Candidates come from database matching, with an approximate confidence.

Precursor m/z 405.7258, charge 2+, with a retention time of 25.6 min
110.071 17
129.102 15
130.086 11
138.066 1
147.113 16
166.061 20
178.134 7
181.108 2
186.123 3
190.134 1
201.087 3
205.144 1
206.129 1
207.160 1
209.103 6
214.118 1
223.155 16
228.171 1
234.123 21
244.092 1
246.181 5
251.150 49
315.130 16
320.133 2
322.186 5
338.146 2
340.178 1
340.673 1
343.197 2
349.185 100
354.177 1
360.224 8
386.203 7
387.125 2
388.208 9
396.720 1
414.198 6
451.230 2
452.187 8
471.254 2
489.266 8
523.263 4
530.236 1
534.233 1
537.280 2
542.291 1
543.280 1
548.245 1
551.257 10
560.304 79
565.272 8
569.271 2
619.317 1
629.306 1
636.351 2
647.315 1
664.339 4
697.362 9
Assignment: LHAENVK
Est. probability: 99%
Modified residues: none
Formula: C35H59N11O11
Calculated monoisotopic mass: 809.4396 Da
Matched intensity: 81%
Protein: Radixin (RDX, P35241)
Order not shown by the fragments: none
Annotated peaks: immonium H (110.071); y(1)-H2O+ (129.102); y(1)-NH3+ (130.086); y(1)+ (147.113); HA-CO internal (181.108); NV-CO internal (186.123); AE internal (201.087); HA internal (209.103); NV internal (214.118); a(2)+ (223.155); y(2)-H2O+ (228.171); EN internal (244.092); y(2)+ (246.181); b(2)+ (251.150); AEN internal (315.130); HAE-H2O internal (320.133); b(3)+ (322.186); HAE internal (338.146); y(6)-H2O++ (340.178); y(6)-NH3++ (340.673); y(3)-NH3+ (343.197); y(6)++ (349.185); y(3)+ (360.224); prec-H2O++ (396.720); AENV internal (414.198); b(4)+ (451.230); HAEN internal (452.187); y(4)-H2O+ (471.254); y(4)+ (489.266); a(5)+ (537.280); y(5)-H2O+ (542.291); y(5)-NH3+ (543.280); b(5)-NH3+ (548.245); y(5)+ (560.304); b(5)+ (565.272); b(6)-NH3+ (647.315); b(6)+ (664.339); y(6)+ (697.362)

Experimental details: Sample: Homo sapiens. Method used for fragmentation: HCD.